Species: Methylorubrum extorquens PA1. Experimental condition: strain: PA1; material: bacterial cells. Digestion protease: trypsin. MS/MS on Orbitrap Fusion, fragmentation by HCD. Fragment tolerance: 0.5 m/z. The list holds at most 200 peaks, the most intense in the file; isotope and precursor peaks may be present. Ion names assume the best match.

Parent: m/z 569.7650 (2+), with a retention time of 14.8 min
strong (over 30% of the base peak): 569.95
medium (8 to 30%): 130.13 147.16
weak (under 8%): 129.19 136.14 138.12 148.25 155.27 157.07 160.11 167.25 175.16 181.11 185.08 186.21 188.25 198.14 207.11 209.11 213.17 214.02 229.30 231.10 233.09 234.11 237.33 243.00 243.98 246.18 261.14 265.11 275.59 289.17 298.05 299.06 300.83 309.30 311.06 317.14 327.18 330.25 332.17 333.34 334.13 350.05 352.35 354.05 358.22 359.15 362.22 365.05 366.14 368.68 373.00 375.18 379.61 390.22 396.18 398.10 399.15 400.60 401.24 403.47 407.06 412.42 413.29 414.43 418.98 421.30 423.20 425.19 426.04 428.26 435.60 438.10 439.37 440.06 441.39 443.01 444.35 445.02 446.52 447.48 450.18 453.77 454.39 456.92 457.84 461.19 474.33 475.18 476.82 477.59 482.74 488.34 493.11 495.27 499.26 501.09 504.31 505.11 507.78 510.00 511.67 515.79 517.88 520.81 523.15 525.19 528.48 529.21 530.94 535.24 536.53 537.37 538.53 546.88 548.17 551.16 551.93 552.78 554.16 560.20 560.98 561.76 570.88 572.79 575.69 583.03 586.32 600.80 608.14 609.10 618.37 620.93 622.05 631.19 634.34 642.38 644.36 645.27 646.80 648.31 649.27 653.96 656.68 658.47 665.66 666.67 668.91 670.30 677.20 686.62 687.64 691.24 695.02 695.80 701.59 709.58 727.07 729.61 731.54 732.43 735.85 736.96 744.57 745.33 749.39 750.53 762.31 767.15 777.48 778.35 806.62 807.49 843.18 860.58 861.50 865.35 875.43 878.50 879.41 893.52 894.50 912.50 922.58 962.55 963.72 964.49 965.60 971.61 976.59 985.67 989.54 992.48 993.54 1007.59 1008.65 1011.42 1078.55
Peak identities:
- 129.19: y1-H2O
- 147.16: y1
- 229.30: y2-NH3
- 233.09: a2
- 246.18: y2
- 261.14: b2
- 333.34: y3
- 362.22: a3
- 390.22: b3
- 504.31: y8^2+
- 618.37: y5
- 749.39: y6
- 750.53: y6 13C
- 861.50: y7-NH3
- 875.43: b7-H2O
- 878.50: y7
- 879.41: y7 13C
- 893.52: b7
- 894.50: b7 13C
- 989.54: y8-H2O
- 992.48: b8
- 993.54: b8 13C
- 1007.59: y8
Candidates:
- MEEMRESVK (confident)
Monoisotopic mass: 1137.5158 Da
Backbone bonds with an ion: 7 of 8
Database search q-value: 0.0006
Measured neutral mass: 1137.515 Da
Order taken from the database: R5-E6